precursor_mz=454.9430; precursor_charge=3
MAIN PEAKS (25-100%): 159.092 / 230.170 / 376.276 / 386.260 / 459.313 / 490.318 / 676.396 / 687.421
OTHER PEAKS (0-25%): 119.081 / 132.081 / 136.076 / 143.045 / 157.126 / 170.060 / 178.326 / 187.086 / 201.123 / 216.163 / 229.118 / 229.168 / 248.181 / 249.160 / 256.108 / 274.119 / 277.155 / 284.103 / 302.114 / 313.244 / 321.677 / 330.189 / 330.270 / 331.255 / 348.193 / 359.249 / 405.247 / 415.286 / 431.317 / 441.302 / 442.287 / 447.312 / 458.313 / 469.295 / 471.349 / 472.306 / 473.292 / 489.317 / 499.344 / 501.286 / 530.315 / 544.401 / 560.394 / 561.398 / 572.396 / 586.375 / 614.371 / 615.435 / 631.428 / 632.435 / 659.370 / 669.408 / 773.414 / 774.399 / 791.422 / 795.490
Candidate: TK(tmt)IDWNK(tmt) (0.99)
Mods: a TMT 6/10/11-plex tag on K2 and a TMT 6/10/11-plex tag on K7 | Formula: C57[13C]8H105N13[15N]2O16 | Share of listed intensity explained: 72% | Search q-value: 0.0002
Marked peaks: {"imm(W)": 159.09, "int ID-CO": 201.12, "int ID": 229.12, "whole tag": 230.17, "int DW-CO": 274.12, "int DW": 302.11, "y3-NH3++": 330.19, "y1-NH3+": 359.25, "y1+": 376.28, "a2+": 431.32, "b2-H2O+": 441.30, "b2-NH3+": 442.29, "b2+": 459.31, "int K(tmt)I": 471.35, "y2-H2O+": 472.31, "y2-NH3+": 473.29, "y2+": 490.32, "a3+": 544.40, "b3+": 572.40, "int K(tmt)ID": 586.38, "y3-NH3+": 659.37, "b4-H2O+": 669.41, "y3+": 676.40, "b4+": 687.42, "y4-H2O+": 773.41, "y4-NH3+": 774.40, "y4+": 791.42}

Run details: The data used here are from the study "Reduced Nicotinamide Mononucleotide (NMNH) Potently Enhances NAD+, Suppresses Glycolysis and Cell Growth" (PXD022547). This one is from Homo sapiens. Sample conditions: material: cultured cells. Protease for the digest: trypsin. Spectra were acquired by HCD fragmentation; the instrument was Orbitrap Fusion Lumos.